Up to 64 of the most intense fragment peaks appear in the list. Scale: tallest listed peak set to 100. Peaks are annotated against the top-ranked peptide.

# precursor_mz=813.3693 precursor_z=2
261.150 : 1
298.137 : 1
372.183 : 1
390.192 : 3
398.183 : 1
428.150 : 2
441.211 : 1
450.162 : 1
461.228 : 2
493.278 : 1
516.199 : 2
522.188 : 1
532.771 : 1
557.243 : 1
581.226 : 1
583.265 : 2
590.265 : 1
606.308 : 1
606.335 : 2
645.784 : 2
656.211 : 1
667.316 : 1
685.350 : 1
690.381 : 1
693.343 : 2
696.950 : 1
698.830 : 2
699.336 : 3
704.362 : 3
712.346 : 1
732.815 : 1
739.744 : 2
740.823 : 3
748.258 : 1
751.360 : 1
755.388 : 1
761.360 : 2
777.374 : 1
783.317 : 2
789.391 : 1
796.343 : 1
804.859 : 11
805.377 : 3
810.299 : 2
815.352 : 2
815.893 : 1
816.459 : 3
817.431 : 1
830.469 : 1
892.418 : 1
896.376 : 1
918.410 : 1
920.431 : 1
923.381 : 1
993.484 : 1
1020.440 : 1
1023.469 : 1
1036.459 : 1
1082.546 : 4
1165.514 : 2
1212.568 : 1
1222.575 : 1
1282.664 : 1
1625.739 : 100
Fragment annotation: 372.183 y3-H2O, 390.192 y3, 461.228 y4, 532.771 y9-H2O++, 583.265 b10++, 606.308 y10++, 656.211 b6-NH3, 685.350 y6-H2O, 698.830 y12++, 699.336 y12++ M+1, 804.859 precursor-NH3++, 810.299 b7, 816.459 y7, 923.381 b8, 1036.459 b9, 1082.546 y9, 1165.514 b10, 1625.739 precursor
Proposed sequence: NDNAEEHLLEAENK
Chance of being right: 0.99
Modified residues: none
Monoisotopic mass: 1624.7329 Da
Error: -5.4 ppm
Matched intensity: 67%
Backbone bonds with an ion: 8 of 13
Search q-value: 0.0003
Source protein: B-cell receptor-associated protein 29 (Bcap29, Q61334)
Residues: 164-177
Species: Mus musculus
Stretches of unproven order: N1-D2, N3-A4, E6-H7, E12-K14

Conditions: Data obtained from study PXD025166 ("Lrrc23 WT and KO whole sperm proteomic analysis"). The biological material was derived from Mus musculus. Conditions of this sample: material: sperm; genotype: Lrrc23 knockout; extract: urea lysate, trypsin digest. Proteolysis was carried out with trypsin. Tandem mass spectra were obtained on timsTOF Pro.